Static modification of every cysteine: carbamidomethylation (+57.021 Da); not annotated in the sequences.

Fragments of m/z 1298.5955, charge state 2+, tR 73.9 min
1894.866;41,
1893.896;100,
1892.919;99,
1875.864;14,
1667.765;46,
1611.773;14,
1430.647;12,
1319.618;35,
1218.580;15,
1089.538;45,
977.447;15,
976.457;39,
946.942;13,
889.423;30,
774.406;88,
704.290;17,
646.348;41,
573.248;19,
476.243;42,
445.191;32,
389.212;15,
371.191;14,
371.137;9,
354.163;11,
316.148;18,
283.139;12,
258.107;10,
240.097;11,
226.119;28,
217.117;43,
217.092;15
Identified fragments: 1892.919 = y19; 774.406 = y9; 1667.765 = y17; 1089.538 = y12; 476.243 = y5; 646.348 = y7; 976.457 = y11; 1319.618 = y14; 445.191 = b4; 889.423 = y10; 226.119 = int. PQ; 573.248 = b5; 316.148 = b3; 704.290 = b6; 389.212 = y4; 1218.580 = y13; 371.191 = int. IEQ; 1875.864 = y19-17; 946.942 = y19^2; 1430.647 = y15-17; 283.139 = int. PQG; 240.097 = int. EQ-18; 258.107 = int. EQ
Peptide call: SDIEQMPQGYQTELSDGAGISGGQK (high)
Molecular formula: C107H170N30O43S | Explained intensity: 74% | Backbone bonds with an ion: 14 of 24 | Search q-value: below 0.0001 | Precursor neutral mass: 2595.176 Da

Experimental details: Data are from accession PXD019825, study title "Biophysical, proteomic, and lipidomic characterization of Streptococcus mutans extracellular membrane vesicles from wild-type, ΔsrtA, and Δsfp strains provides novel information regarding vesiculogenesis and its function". Sample organism: Streptococcus mutans serotype C. Sample details: material: cytoplasmic membrane; medium: Terleckyj defined medium; genotype: srtA deletion. Enzyme used for proteolysis: trypsin. MS/MS acquired on Q Exactive HF.